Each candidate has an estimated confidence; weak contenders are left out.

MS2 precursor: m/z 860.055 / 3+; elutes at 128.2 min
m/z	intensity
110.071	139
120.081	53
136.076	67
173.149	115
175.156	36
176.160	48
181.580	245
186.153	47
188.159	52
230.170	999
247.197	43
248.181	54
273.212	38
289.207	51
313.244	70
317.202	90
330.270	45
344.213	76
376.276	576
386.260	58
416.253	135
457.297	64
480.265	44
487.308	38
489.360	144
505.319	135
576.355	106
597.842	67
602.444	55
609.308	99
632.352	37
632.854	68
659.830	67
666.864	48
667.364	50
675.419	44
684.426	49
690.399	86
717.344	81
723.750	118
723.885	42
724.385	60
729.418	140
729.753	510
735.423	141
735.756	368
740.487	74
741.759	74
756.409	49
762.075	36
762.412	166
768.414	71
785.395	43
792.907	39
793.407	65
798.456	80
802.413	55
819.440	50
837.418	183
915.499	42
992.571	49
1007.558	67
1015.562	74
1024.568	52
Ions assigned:
- 376.28: y1
- 489.36: y2
- 602.44: y3
- 317.20: b1
- 480.27: b2
- 609.31: b3
- 837.42: b5
- 597.84: b6^2
- 632.35: b7-H3PO4^2
- 289.21: a1
- 136.08: imm(Y)
- 230.17: cleaved tag
Likeliest peptide: [TMT6plex]-SYELDK[TMT6plex]S[Phospho]S[Phospho]NS[Phospho]S[Phospho]IIK[TMT6plex]
Confidence: firm
Mods: a TMT 6/10/11-plex tag on the N-terminus, a TMT 6/10/11-plex tag on K6, phosphorylation on S7, phosphorylation on S8, phosphorylation on S10, phosphorylation on S11 and a TMT 6/10/11-plex tag on K14; Explained intensity: 35%; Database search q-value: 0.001; Protein: CWF21 domain-containing protein (PF3D7_1450700, Q8IKW9); Position in protein: 482-495; Species: Plasmodium falciparum; Precursor neutral mass: 2577.143 Da; Residues the ladder does not order: L4-D5, S7-S11

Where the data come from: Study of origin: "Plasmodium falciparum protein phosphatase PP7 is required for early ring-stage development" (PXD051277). Sample species: Plasmodium falciparum 3D7. The sample: strain: 3D7 DiCre PP7-HA:loxP; material: schizonts (saponin-lysed parasite pellet); medium: RPMI 1640 with Albumax II in human erythrocytes; extract: SMOAC phosphopeptide enrichment, basic reversed-phase fractionation; tmt channels: vehicle (DMSO) vs rapamycin-induced PP7 disruption, 5 each; fraction: fraction 4. The protease here was trypsin. The fragmentation method was HCD, and the measurements were made on Orbitrap Eclipse.